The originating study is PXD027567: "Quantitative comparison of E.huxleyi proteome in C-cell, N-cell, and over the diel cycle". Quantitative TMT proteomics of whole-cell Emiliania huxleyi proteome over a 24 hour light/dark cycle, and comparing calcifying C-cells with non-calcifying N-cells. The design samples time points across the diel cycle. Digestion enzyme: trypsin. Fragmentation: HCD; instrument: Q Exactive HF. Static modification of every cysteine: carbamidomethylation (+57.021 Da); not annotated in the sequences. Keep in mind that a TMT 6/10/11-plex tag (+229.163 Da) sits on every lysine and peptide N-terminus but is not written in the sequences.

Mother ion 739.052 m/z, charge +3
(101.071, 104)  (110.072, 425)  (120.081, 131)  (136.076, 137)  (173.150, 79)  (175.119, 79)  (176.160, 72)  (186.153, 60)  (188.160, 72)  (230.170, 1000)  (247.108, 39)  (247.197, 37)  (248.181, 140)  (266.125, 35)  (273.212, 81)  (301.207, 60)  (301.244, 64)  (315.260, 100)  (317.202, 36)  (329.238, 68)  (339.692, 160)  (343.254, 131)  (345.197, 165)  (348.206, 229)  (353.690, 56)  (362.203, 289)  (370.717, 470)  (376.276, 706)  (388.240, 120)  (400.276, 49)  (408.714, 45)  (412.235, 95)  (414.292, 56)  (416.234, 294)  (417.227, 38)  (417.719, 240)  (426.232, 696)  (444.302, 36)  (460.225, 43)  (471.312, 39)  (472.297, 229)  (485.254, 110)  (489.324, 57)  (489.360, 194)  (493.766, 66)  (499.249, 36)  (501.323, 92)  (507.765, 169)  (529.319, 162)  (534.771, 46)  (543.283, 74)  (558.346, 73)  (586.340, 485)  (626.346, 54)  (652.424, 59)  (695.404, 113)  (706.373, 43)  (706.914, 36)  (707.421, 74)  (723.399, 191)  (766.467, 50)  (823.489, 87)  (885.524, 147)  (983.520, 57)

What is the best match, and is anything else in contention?
IENHQYAFCGGGYIK, 99%

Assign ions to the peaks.
101.071 = Q immonium, 110.072 = H immonium, 120.081 = F immonium, 136.076 = Y immonium, 230.170 = whole tag, 266.125 = HQ internal, 315.260 = a1, 343.254 = b1, 353.690 = b4-NH3++, 362.203 = b4++, 376.276 = y1, 417.227 = b5-H2O++, 417.719 = b5-NH3++, 426.232 = b5++, 444.302 = a2, 472.297 = b2, 489.360 = y2, 499.249 = b6-NH3++, 507.765 = b6++, 534.771 = b7-NH3++, 543.283 = b7++, 558.346 = a3, 586.340 = b3, 652.424 = y3, 695.404 = a4, 706.373 = b4-NH3, 723.399 = b4, 766.467 = y5, 823.489 = y6, 983.520 = y7

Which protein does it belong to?
Calreticulin (CRT-1, R1D6Y1), residues 95 to 109 (shared; other genes: 1).

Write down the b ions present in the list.
b1, b2, b3, b4, b5, b6 and b7.